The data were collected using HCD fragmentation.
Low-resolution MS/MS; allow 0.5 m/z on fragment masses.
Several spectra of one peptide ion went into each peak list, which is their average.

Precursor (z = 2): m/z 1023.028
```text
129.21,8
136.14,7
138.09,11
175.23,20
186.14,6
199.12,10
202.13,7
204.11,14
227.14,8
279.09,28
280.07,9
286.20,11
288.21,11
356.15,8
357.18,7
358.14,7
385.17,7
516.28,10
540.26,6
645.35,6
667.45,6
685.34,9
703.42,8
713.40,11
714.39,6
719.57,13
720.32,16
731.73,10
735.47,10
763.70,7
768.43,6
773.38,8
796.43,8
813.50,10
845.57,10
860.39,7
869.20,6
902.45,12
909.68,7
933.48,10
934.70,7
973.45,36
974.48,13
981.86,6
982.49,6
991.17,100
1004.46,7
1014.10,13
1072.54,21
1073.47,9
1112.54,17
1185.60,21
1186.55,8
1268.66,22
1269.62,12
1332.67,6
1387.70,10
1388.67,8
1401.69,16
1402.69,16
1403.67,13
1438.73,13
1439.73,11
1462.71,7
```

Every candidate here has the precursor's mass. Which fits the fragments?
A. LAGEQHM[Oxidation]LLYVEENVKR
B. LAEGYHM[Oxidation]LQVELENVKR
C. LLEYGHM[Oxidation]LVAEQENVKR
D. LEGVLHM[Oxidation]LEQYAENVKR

Option C, LLEYGHM[Oxidation]LVAEQENVKR.

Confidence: high, 99%
Interpreted peaks: 175.23 [y(1)], 516.28 [y(4)], 645.35 [y(5)], 773.38 [y(6)], 902.45 [y(7)], 973.45 [y(8)], 1185.60 [y(10)], 1332.67 [y(11)], 735.47 [y(12)++], 845.57 [y(14)++], 227.14 [b(2)], 356.15 [b(3)], 713.40 [b(6)], 860.39 [b(7)], 286.20 [y(2)-NH3], 385.17 [y(3)-NH3], 199.12 [a(2)], 685.34 [a(6)], 1072.54 [y(9) or b(9)], 1014.10 [p-H2O++], 136.14 [imm. Y], 714.39 [b(6) M+1], 974.48 [y(8) M+1], 1186.55 [y(10) M+1]